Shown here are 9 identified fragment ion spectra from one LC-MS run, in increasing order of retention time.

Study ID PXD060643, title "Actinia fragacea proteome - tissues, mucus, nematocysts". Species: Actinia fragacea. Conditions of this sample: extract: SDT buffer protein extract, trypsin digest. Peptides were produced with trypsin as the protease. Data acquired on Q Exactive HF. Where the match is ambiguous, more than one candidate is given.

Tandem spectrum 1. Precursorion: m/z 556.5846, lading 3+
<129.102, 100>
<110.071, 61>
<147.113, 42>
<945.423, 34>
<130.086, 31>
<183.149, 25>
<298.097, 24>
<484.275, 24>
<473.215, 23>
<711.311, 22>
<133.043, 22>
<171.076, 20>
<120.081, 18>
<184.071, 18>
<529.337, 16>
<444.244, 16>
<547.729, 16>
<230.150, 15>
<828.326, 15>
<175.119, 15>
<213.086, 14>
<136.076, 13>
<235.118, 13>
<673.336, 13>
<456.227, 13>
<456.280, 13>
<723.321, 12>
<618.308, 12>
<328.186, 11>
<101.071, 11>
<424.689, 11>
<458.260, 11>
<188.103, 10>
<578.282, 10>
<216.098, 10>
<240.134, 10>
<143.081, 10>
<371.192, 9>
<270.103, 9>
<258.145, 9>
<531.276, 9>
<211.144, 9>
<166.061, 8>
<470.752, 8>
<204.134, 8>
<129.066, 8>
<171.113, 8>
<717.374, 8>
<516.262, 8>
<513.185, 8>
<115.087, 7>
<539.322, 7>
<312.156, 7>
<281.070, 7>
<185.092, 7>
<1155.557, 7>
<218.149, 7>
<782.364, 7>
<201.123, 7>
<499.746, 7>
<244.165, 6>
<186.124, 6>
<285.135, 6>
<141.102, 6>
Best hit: NTC[Carbamidomethyl]HPIPHC[Carbamidomethyl]EFQK
Reliability: 99%
Theoretical neutral mass: 1666.7344 Da; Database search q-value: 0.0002; Protein match: FAD-linked oxidoreductase DDB_G0289697-like (LOC116302398, A0A6P8IKQ8)
Peak labels: 101.071 [imm Q], 110.071 [imm H], 120.081 [imm F], 129.102 [y1-H2O], 130.086 [y1-NH3], 133.043 [imm C(cam)], 147.113 [y1], 188.103 [a2], 216.098 [b2], 258.145 [y2-NH3], 424.689 [y6^2], 473.215 [y7^2], 513.185 [b4], 578.282 [y9^2], 711.311 [y5], 723.321 [b6], 945.423 [y7], 1155.557 [y9]

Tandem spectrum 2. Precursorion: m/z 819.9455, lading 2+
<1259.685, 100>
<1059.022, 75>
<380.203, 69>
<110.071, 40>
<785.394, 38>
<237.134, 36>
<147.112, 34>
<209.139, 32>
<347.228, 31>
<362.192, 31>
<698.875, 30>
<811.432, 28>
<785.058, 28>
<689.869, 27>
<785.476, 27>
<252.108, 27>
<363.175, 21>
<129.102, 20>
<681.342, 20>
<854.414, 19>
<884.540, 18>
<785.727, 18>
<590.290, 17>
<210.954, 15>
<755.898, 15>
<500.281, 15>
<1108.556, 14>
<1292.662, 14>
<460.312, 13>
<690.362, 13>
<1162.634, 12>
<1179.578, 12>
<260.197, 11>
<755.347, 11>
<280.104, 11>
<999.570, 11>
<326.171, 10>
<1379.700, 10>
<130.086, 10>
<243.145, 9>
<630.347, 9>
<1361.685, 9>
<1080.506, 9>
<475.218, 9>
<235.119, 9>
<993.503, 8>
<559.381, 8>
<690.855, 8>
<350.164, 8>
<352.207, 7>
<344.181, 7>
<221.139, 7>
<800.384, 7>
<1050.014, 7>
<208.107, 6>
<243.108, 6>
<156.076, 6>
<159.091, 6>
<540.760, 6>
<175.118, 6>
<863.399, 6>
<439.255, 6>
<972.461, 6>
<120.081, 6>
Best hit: KNHPYDVPEVISLK
Reliability: 99%
Theoretical neutral mass: 1637.8777 Da; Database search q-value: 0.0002; Protein match: Protein CutA homolog (LOC116297729, A0A6P8I2X6)
Peak labels: 110.071 [imm H], 129.102 [y1-H2O], 130.086 [y1-NH3], 147.112 [y1], 235.119 [internal HP], 243.145 [b2], 252.108 [internal NH], 260.197 [y2], 326.171 [internal VPE], 347.228 [y3], 352.207 [a3], 362.192 [b3-H2O], 363.175 [b3-NH3], 380.203 [b3], 439.255 [internal PEVI], 460.312 [y4], 475.218 [internal PYDV], 540.760 [b9^2], 559.381 [y5], 590.290 [b10^2], 630.347 [y11^2], 681.342 [b12-H2O^2], 689.869 [y12-H2O^2], 698.875 [y12^2], 755.347 [b6], 755.898 [y13^2], 785.476 [y7], 811.432 [p-NH3^2], 854.414 [b7], 884.540 [y8], 999.570 [y9], 1080.506 [b9], 1162.634 [y10], 1179.578 [b10], 1259.685 [y11], 1292.662 [b11], 1361.685 [b12-H2O], 1379.700 [b12]

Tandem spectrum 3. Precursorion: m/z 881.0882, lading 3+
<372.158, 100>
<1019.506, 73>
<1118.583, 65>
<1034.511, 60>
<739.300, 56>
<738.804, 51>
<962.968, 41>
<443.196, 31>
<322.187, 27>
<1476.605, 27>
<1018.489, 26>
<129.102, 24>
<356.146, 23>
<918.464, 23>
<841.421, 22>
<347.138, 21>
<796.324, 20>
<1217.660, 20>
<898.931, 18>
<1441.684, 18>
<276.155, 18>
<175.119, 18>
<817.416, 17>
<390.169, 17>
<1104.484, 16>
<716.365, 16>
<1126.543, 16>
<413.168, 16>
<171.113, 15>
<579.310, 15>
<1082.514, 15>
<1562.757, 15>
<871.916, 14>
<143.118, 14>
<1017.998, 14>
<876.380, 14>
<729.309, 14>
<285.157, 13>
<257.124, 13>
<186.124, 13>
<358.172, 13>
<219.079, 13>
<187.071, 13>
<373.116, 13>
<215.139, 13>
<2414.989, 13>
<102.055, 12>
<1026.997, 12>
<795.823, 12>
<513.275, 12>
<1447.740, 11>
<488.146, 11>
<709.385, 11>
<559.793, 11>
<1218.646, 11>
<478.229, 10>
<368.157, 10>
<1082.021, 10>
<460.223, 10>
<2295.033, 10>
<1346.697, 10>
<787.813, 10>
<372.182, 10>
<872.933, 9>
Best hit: EIM[Oxidation]AQQGASFDTEVVTTTHTTTTR
Reliability: 99%
Theoretical neutral mass: 2640.2337 Da; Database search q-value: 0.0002; Protein match: Band 4.1-like protein 1 (LOC116288924, A0A6P8HGD4)
Peak labels: 102.055 [a1], 175.119 [y1], 215.139 [a2], 219.079 [internal M[Oxidation]A], 257.124 [internal QQ], 347.138 [internal M[Oxidation]AQ], 372.158 [b3-H2O], 390.169 [b3], 443.196 [b4-H2O], 460.223 [internal IM[Oxidation]AQ], 559.793 [y10^2], 579.310 [y5], 716.365 [y6], 817.416 [y7], 898.931 [y16^2], 918.464 [y8], 962.968 [y18^2], 1017.998 [y19-H2O^2], 1018.489 [y19-NH3^2], 1019.506 [y9], 1026.997 [y19^2], 1082.021 [y20-H2O^2], 1082.514 [y20-H2O^2 isotope], 1118.583 [y10], 1126.543 [y21^2], 1217.660 [y11], 1346.697 [y12], 1447.740 [y13], 1562.757 [y14]

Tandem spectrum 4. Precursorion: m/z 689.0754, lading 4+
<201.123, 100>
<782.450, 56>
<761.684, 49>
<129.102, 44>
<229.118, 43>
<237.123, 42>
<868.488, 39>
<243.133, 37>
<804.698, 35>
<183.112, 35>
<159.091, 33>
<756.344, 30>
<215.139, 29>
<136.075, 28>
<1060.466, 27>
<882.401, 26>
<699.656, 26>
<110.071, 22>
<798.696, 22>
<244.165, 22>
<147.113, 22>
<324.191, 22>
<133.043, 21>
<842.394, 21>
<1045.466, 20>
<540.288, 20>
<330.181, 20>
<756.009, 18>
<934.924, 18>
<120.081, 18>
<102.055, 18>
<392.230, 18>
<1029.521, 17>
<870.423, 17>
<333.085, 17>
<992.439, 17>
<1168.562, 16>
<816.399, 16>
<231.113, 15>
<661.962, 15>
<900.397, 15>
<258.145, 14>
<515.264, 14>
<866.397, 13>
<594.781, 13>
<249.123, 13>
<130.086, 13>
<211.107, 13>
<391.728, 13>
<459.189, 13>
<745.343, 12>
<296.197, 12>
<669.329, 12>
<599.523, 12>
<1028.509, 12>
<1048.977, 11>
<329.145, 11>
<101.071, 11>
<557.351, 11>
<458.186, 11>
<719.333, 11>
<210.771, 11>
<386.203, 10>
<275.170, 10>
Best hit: EVIEWLDHNQTAEKDEFEHQQK
Reliability: 99%
Theoretical neutral mass: 2752.2729 Da; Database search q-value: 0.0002; Protein match: Heat shock cognate 71 kDa protein (LOC116288647, A0A6P8HFH9)
Peak labels: 101.071 [imm Q], 102.055 [a1], 110.071 [imm H], 120.081 [imm F], 129.102 [y1-H2O], 130.086 [y1-NH3], 147.113 [y1], 159.091 [imm W], 201.123 [a2], 211.107 [b2-H2O], 215.139 [internal IE-CO], 229.118 [b2], 243.133 [internal IE], 258.145 [y2-NH3], 275.170 [y2], 324.191 [b3-H2O], 386.203 [y3-NH3], 540.288 [y4], 594.781 [y9^2], 661.962 [y16^3], 669.329 [y5], 699.656 [y17^3], 745.343 [y12^2], 761.684 [y18^3], 804.698 [y19^3], 816.399 [y6], 842.394 [y20^3], 866.397 [y14^2], 934.924 [y15^2], 992.439 [y16^2], 1048.977 [y17^2], 1060.466 [y8]

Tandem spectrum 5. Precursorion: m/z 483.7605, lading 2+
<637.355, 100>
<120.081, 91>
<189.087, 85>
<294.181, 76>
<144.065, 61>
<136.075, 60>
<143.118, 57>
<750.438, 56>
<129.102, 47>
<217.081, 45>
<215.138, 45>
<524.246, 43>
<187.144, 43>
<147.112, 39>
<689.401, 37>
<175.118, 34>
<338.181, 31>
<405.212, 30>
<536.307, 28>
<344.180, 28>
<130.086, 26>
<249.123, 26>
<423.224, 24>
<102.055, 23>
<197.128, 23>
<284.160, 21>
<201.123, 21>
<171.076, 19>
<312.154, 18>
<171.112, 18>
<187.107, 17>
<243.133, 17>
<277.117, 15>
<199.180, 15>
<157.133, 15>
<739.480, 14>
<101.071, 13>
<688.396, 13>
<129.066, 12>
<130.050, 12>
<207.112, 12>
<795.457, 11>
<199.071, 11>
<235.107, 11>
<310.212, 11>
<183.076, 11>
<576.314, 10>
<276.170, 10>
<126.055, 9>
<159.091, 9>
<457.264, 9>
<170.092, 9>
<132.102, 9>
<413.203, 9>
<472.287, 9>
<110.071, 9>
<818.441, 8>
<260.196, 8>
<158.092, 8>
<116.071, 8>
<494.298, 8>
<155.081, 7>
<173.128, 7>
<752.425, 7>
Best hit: DTITLEFK
Reliability: 99%
Theoretical neutral mass: 965.5070 Da; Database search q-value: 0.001; Protein match: Titin-like isoform X3 (LOC116288075, A0A6P8HDK5)
Peak labels: 102.055 [imm E], 120.081 [imm F], 129.102 [y1-H2O], 130.086 [y1-NH3], 147.112 [y1], 189.087 [a2], 199.071 [b2-H2O], 217.081 [b2], 276.170 [y2-H2O], 294.181 [y2], 312.154 [b3-H2O], 344.180 [internal TLE], 405.212 [y3-H2O], 413.203 [b4-H2O], 423.224 [y3], 457.264 [internal ITLE], 536.307 [y4], 637.355 [y5], 750.438 [y6]

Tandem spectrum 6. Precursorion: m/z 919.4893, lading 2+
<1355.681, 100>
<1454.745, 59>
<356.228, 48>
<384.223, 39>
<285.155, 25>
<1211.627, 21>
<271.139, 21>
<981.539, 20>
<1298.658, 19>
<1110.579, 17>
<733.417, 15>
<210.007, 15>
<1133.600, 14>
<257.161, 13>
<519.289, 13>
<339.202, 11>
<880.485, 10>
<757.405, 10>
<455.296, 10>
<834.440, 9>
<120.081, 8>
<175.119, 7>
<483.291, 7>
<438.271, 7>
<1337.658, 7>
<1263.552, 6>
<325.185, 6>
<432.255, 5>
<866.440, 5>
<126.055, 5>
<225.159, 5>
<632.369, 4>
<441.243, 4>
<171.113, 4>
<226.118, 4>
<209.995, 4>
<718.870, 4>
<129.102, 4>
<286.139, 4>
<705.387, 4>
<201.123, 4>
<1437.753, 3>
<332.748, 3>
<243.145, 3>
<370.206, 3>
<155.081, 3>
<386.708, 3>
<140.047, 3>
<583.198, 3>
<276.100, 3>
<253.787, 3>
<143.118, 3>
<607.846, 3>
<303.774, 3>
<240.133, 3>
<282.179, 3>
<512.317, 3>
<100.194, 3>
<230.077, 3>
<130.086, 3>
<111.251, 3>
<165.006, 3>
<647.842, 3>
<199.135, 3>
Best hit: VGGGIVGSTETFTISGVTR
Reliability: 99%
Theoretical neutral mass: 1836.9581 Da; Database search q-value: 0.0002; Protein match: Hemicentin-1-like (LOC116308725, A0A6P8J4T8)
Peak labels: 120.081 [imm F], 129.102 [a2], 143.118 [internal GI-CO], 171.113 [internal GI], 175.119 [y1], 201.123 [internal IS], 243.145 [a4], 271.139 [b4], 285.155 [internal GGGI], 356.228 [a5], 384.223 [b5], 432.255 [y4], 455.296 [a6], 483.291 [b6], 519.289 [y5], 632.369 [y6], 718.870 [y14-H2O^2], 733.417 [y7], 880.485 [y8], 981.539 [y9], 1110.579 [y10], 1211.627 [y11], 1298.658 [y12], 1337.658 [y13-H2O], 1355.681 [y13], 1454.745 [y14]

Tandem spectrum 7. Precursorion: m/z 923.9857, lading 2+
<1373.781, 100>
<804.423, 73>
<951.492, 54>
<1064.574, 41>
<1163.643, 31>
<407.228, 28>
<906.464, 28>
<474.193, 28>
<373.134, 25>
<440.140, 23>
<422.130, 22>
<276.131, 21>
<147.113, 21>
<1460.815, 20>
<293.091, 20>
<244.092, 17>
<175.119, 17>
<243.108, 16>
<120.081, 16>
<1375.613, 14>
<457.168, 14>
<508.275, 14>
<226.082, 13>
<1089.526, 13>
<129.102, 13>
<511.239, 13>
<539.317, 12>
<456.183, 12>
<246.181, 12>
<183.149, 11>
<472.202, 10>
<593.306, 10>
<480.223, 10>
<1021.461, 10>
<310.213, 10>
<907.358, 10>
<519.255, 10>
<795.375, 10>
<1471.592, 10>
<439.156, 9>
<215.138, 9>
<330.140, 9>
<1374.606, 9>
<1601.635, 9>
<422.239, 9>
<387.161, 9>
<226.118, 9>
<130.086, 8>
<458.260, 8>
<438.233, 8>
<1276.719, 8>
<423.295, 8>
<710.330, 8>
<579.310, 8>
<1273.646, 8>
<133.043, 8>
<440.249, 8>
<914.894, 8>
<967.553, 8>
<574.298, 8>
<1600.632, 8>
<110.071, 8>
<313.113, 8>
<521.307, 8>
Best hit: GSNQSPIVIFPQATPYK
Reliability: 99%
Theoretical neutral mass: 1845.9625 Da; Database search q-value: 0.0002; Protein match: Carbonic anhydrase 2-like (LOC116306267, A0A6P8IYA8)
Peak labels: 120.081 [imm F], 129.102 [y1-H2O], 130.086 [y1-NH3], 147.113 [y1], 226.118 [internal PQ], 243.108 [internal NQ], 310.213 [internal PIV], 330.140 [internal SNQ], 387.161 [b4], 407.228 [y3], 423.295 [internal PIVI], 456.183 [b5-H2O], 457.168 [b5-NH3], 474.193 [b5], 508.275 [y4], 579.310 [y5], 804.423 [y7], 951.492 [y8], 1064.574 [y9], 1163.643 [y10], 1276.719 [y11], 1373.781 [y12], 1460.815 [y13]

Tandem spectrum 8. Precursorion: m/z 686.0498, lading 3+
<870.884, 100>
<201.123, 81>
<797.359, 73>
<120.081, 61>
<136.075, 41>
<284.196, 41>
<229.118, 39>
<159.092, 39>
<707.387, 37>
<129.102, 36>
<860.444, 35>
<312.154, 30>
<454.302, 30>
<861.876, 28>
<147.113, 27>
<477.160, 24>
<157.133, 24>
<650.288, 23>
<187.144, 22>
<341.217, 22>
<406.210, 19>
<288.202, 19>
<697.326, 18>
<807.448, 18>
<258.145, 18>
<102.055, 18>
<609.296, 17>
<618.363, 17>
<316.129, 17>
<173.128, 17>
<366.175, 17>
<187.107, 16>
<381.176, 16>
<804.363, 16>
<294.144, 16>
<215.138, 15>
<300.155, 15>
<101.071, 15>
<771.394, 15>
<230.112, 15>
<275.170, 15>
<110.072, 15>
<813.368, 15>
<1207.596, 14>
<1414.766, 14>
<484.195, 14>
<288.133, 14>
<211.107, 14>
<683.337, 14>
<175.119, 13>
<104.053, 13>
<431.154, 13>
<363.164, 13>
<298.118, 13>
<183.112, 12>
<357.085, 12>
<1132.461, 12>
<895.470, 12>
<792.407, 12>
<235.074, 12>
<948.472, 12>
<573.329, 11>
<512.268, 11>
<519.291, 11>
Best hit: EVTISLPKDNVEIVLMQK
Reliability: 90%
Theoretical neutral mass: 2055.1286 Da; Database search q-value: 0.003; Protein match: Mucin-5AC-like (LOC116293413, A0A6P8HLS4)
Peak labels: 101.071 [imm Q], 102.055 [a1], 104.053 [imm M], 129.102 [y1-H2O], 147.113 [y1], 201.123 [a2], 211.107 [b2-H2O], 229.118 [b2], 258.145 [y2-NH3], 275.170 [y2], 312.154 [b3-H2O], 406.210 [y3], 512.268 [b5-H2O], 519.291 [y4], 618.363 [y5], 683.337 [internal PKDNVE], 707.387 [y12^2], 807.448 [y14^2]

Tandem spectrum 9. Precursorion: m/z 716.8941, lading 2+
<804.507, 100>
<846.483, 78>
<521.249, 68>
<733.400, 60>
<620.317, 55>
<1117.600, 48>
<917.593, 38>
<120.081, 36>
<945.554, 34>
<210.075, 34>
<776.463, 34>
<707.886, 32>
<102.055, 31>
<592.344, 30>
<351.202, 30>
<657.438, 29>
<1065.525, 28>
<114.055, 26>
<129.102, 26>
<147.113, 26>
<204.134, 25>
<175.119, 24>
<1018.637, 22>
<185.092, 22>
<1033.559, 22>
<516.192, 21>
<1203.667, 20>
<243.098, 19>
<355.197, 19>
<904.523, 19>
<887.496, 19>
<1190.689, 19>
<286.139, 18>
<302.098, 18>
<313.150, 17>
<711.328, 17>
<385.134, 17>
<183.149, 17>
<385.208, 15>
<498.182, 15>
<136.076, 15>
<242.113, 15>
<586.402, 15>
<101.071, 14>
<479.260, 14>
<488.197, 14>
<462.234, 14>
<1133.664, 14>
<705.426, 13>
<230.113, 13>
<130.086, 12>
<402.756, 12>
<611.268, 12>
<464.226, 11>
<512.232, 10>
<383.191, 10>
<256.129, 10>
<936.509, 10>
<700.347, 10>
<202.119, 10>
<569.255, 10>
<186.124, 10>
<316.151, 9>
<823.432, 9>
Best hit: QTGLEQALLQFGK
Reliability: 99%
Theoretical neutral mass: 1431.7722 Da; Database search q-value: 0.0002; Protein match: Nesprin-1-like (LOC116308019, A0A6P8J3K3)
Peak labels: 101.071 [a1], 102.055 [imm E], 120.081 [imm F], 129.102 [y1-H2O], 130.086 [y1-NH3], 147.113 [y1], 186.124 [y2-H2O], 202.119 [a2], 204.134 [y2], 230.113 [b2], 351.202 [y3], 383.191 [b4-NH3], 462.234 [y4-NH3], 479.260 [y4], 512.232 [b5-NH3], 592.344 [y5], 705.426 [y6], 707.886 [p-H2O^2], 711.328 [b7-NH3], 776.463 [y7], 823.432 [b8-H2O], 887.496 [y8-NH3], 904.523 [y8], 936.509 [b9-H2O], 1033.559 [y9], 1203.667 [y11]
Likely interfering peptide: SDIGDVLLVGGMTR/2 at m/z 716.88, with 175.119 [y1], 316.151 [b3], 464.226 [y4], 488.197 [b5], 521.249 [y5], 620.317 [y6], 700.347 [b7], 733.400 [y7], 846.483 [y8], 945.554 [y9], 1117.600 [y11]